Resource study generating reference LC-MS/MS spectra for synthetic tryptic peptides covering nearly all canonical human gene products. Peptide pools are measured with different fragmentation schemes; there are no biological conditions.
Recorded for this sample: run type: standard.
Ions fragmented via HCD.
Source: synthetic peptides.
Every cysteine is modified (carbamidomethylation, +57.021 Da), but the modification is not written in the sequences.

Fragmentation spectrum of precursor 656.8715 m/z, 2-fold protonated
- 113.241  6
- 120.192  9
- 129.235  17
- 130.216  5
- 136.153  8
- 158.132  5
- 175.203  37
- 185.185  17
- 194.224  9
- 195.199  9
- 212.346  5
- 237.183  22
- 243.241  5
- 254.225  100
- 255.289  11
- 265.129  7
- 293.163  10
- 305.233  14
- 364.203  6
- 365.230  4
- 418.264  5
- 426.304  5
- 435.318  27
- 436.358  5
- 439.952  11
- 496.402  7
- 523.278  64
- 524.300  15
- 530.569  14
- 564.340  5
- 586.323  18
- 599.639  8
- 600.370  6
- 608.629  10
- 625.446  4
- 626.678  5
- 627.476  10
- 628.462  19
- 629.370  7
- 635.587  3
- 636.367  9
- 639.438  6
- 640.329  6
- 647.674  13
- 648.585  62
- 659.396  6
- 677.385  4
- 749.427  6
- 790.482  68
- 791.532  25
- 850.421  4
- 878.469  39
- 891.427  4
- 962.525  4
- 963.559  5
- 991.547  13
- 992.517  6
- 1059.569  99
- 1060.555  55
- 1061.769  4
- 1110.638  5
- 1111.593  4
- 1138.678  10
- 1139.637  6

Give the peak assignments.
{"y5": 677.385, "y6 +L": 790.482, "y8 +GD": 962.525, "y9 +P": 1059.569, "b7": 749.427, "b8 +E": 878.469, "b9 +I": 991.547, "y5-H2O": 659.396, "a9": 963.559}

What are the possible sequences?
  PRPGDLIEIFR, probability 0.99